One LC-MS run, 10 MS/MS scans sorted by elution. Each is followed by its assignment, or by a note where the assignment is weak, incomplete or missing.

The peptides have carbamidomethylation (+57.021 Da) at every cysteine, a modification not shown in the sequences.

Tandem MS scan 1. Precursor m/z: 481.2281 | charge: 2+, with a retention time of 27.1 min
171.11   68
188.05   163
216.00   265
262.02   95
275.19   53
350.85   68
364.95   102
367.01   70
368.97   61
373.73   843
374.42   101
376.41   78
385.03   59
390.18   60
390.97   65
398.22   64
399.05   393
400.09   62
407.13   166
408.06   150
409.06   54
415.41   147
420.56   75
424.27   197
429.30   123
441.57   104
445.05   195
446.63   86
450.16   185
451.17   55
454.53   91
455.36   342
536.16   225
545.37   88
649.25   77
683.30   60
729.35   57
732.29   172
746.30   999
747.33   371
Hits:
1. NTPIHHNE (confident)
Share of listed intensity explained: 58%; Bonds covered: 6 of 7; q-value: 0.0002; Precursor neutral mass: 960.442 Da
Annotation:
a2	188.05
b2	216.00
y2	262.02
y6++	373.73
a4	398.22
y3	399.05
y3 isotope	400.09
y7++	424.27
y4	536.16
y5	649.25
b6-NH3	683.30
y6-NH3	729.35
y6	746.30
y6 isotope	747.33

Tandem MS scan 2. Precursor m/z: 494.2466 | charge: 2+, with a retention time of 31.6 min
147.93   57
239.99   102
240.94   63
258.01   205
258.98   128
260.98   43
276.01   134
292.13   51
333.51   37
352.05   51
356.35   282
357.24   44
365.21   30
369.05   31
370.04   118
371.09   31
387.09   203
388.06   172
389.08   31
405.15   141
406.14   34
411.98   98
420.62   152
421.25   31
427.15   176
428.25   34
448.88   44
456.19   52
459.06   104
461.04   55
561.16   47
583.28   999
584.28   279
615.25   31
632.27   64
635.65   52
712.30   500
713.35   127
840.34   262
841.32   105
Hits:
1. RAQAGVEQE (confident)
Share of listed intensity explained: 70%; Bonds covered: 5 of 8; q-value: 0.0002; Precursor neutral mass: 986.479 Da
Annotation:
y1	147.93
y2-H2O	258.01
y2	276.01
b6++	292.13
y3-H2O	387.09
y3	405.15
y3 isotope	406.14
b8++	420.62
b4	427.15
b4 isotope	428.25
a5	456.19
y5	561.16
b6	583.28
b6 isotope	584.28
y6-NH3	615.25
y6	632.27
b7	712.30
b7 isotope	713.35
b8	840.34
b8 isotope	841.32

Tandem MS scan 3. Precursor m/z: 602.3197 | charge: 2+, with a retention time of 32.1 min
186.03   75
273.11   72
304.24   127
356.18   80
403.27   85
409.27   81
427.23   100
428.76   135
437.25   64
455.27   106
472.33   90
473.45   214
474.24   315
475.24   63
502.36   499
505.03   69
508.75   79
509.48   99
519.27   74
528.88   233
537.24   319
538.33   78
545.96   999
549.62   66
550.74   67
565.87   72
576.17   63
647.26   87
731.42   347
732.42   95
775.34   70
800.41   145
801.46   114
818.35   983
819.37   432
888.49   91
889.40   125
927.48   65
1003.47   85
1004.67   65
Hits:
1. ISGKSQEAVRE (confident)
Share of listed intensity explained: 67%; Bonds covered: 8 of 10; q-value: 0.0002; Precursor neutral mass: 1202.625 Da
Annotation:
y2	304.24
y3	403.27
b5-H2O	455.27
b5	473.45
y4	474.24
y4 isotope	475.24
y9++	502.36
b10++	528.88
y10++	545.96
y6	731.42
y6 isotope	732.42
y7-H2O	800.41
y7	818.35
y7 isotope	819.37
y9	1003.47

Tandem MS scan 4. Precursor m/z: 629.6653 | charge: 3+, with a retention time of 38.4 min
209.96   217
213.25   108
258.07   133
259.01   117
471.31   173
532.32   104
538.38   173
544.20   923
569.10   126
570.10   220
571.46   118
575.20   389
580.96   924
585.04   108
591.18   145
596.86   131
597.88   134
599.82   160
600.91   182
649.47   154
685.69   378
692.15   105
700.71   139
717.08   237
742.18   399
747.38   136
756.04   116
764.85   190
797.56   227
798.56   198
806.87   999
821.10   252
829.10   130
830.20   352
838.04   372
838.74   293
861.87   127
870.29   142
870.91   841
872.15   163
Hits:
1. VLNKGVSKDEKVANEQE (confident)
Share of listed intensity explained: 46%; Bonds covered: 9 of 16; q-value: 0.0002; Precursor neutral mass: 1885.974 Da
Annotation:
b2	213.25
y2-H2O	258.07
b9++	471.31
b16+++	580.96
y16+++	596.86
b11++	599.82
b12++	649.47
y13++	717.08
b14++	742.18
b15-H2O++	797.56
b15++	806.87
y15++	838.04
b16++	870.91

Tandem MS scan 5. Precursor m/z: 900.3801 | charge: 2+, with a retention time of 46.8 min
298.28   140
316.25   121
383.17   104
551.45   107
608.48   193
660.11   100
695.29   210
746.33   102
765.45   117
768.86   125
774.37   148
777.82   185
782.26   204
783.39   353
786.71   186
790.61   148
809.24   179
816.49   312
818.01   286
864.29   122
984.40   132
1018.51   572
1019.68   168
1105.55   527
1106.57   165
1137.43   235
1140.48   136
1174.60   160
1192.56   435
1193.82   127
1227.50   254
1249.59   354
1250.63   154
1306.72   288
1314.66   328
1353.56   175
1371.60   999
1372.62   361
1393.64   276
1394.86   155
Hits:
1. IDSIGSSRSDSSGGSGDSE (confident)
Share of listed intensity explained: 74%; Bonds covered: 14 of 18; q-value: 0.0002; Precursor neutral mass: 1798.746 Da
Annotation:
b3-H2O	298.28
b3	316.25
y8	695.29
y9	782.26
b17++	783.39
y17++	786.71
b8	816.49
y11	984.40
b10	1018.51
b10 isotope	1019.68
b11	1105.55
b11 isotope	1106.57
y12	1140.48
b12-H2O	1174.60
b12	1192.56
y13	1227.50
b13	1249.59
b13 isotope	1250.63
b14	1306.72
y14	1314.66
y15-H2O	1353.56
y15	1371.60
y15 isotope	1372.62
b15	1393.64

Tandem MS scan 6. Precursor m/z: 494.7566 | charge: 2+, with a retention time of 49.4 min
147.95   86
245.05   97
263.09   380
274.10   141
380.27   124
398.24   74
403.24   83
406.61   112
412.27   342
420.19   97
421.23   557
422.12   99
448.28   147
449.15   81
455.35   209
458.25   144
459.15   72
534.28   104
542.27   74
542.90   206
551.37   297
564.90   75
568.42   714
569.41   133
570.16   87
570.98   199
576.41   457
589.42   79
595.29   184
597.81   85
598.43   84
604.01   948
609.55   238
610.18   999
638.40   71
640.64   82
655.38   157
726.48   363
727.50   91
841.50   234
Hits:
1. QRGIISADE (confident)
Share of listed intensity explained: 41%; Bonds covered: 5 of 8; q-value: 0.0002; Precursor neutral mass: 987.499 Da
Annotation:
y2-H2O	245.05
y2	263.09
y4-H2O	403.24
y4	421.23
y4 isotope	422.12
b4	455.35
y5	534.28
b5-NH3	551.37
b5	568.42
b5 isotope	569.41
b6-NH3	638.40
b6	655.38
b7	726.48
b7 isotope	727.50
b8	841.50

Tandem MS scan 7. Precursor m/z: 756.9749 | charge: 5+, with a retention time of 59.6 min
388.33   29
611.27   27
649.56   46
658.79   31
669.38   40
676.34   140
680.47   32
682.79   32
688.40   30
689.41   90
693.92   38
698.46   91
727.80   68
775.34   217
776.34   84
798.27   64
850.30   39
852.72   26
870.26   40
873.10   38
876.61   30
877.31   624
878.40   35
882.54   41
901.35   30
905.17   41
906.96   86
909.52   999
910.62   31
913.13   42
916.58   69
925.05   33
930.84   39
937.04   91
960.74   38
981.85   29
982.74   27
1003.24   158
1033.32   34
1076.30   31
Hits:
1. HFAPQRNDEQLGNSPASITSKPATTSAAQPSSKVEE (tentative)
Precursor neutral mass: 3779.838 Da
Annotation:
y7	775.34
y7 isotope	776.34
b26-H2O+++	906.96
y18++	909.52
b29+++	1003.24
b20++	1076.30

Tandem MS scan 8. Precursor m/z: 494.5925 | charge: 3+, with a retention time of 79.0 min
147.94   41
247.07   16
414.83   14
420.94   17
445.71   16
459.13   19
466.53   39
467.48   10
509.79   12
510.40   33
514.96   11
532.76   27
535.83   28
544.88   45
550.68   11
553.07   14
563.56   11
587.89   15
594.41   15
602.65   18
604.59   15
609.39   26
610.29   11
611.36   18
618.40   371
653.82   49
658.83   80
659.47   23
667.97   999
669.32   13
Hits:
1. RIKYPDDISFVE (fairly confident)
Share of listed intensity explained: 79%; Bonds covered: 3 of 11; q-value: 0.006; Precursor neutral mass: 1480.756 Da
Annotation:
y1	147.94
b9-H2O++	535.83
b9++	544.88
b10-H2O++	609.39
b10++	618.40
b11-H2O++	658.83
b11++	667.97

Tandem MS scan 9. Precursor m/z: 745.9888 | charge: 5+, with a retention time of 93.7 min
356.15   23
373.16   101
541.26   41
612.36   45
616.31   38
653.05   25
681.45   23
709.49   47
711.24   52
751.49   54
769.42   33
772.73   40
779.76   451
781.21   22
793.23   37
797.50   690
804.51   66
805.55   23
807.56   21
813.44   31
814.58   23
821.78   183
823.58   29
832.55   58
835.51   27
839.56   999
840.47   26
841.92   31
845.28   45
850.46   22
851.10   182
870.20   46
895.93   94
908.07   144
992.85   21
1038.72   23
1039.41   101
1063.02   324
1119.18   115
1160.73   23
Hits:
1. VDRVNVDQDTKDM(+15.99)LKSLGYDQIPVRVLAPAPQE (fairly confident)
Share of listed intensity explained: 20%; Bonds covered: 7 of 32; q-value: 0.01; Precursor neutral mass: 3724.908 Da
Annotation:
y3-NH3	356.15
y3	373.16
y5	541.26
y6	612.36
y13++	709.49
b14++	823.58
b22+++	851.10
y24+++	895.93
b28+++	1063.02

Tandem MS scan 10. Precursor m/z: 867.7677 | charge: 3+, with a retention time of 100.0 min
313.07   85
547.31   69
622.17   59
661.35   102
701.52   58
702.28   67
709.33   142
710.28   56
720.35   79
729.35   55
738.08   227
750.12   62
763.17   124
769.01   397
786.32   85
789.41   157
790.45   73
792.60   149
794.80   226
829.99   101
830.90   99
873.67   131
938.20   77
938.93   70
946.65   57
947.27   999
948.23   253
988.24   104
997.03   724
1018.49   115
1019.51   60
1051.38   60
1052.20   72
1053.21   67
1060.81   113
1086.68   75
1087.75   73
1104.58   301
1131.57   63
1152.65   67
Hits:
1. (-17.03)-QDAPSQVFSAISKQLNDKNATARE (confident)
Share of listed intensity explained: 68%; Bonds covered: 13 of 23; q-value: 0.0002; Precursor neutral mass: 2600.281 Da
Annotation:
y5	547.31
y6	661.35
b7	709.33
b7 isotope	710.28
y13++	738.08
y21+++	769.01
y7	789.41
y7 isotope	790.45
b15++ or y22+++	792.60
y14++	794.80
y15++	829.99
y16++	873.67
y17-H2O++	938.20
y17++	947.27
y18++	997.03
y9	1018.49
y9 isotope	1019.51
y19++	1060.81
y10	1131.57
y21++	1152.65

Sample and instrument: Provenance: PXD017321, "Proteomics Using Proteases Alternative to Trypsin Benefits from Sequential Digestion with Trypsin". Species sampled: Schizosaccharomyces pombe OY26. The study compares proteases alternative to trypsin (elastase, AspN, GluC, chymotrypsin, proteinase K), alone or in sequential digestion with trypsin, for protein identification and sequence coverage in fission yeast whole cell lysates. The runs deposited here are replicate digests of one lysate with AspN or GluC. Conditions of this sample: strain: oy26; material: whole cell lysate; extract: in-gel digest with GluC. The peptides come from proteins digested with Glu-C. The instrument in this experiment was LTQ Orbitrap Elite; ions were fragmented by CID. Fragment tolerance: 0.5 m/z.